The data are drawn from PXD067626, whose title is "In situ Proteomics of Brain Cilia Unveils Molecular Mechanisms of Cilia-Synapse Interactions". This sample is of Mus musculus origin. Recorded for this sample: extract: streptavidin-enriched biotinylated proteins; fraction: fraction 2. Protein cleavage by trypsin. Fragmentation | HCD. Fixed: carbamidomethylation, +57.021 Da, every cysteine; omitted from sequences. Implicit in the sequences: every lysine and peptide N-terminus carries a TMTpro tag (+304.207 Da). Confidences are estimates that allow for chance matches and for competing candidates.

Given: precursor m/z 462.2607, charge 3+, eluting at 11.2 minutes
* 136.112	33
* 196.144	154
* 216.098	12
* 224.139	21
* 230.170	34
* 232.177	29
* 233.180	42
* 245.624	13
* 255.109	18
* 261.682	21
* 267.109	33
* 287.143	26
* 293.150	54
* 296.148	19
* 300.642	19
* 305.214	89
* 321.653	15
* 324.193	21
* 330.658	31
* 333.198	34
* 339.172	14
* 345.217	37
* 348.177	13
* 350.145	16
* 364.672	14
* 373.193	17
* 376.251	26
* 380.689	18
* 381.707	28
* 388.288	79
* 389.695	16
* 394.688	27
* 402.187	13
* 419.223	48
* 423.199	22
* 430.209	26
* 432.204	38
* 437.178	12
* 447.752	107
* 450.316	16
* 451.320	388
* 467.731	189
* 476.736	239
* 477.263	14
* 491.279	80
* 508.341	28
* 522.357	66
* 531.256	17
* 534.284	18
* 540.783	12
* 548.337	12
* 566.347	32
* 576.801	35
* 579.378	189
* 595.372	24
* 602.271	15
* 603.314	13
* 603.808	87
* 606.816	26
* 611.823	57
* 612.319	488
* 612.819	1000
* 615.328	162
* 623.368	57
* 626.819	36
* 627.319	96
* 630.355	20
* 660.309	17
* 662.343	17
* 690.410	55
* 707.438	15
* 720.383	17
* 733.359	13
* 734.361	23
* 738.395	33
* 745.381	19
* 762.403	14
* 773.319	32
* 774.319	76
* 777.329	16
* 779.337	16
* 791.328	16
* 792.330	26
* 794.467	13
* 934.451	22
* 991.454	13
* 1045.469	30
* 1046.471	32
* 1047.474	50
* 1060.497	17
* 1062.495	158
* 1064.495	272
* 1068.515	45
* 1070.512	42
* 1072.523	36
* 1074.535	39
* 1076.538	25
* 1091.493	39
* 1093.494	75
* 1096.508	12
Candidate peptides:
- ADRDGDK, probability 0.99
PTMs: only the fixed ones
Elemental formula: C45[13C]14H99N13[15N]4O20
Calculated monoisotopic mass: 1383.7603 Da
Explained intensity: 19%
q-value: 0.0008
Protein: Cytoplasmic dynein 1 heavy chain 1 (Dync1h1, Q9JHU4)
Protein positions: 169-175
Precursor neutral mass: 1383.760 Da
Order not shown by the fragments: none
Ions assigned:
451.320  y1
467.731  b6²⁺
447.752  y5²⁺
305.214  whole tag
491.279  b2
623.368  y3
738.395  y4
566.347  y2
381.707  b4²⁺
376.251  b1
934.451  b6
324.193  b3²⁺
630.355  b3-NH3
745.381  b4-NH3
720.383  y4-H2O
373.193  b4-NH3²⁺
762.403  b4
548.337  y2-H2O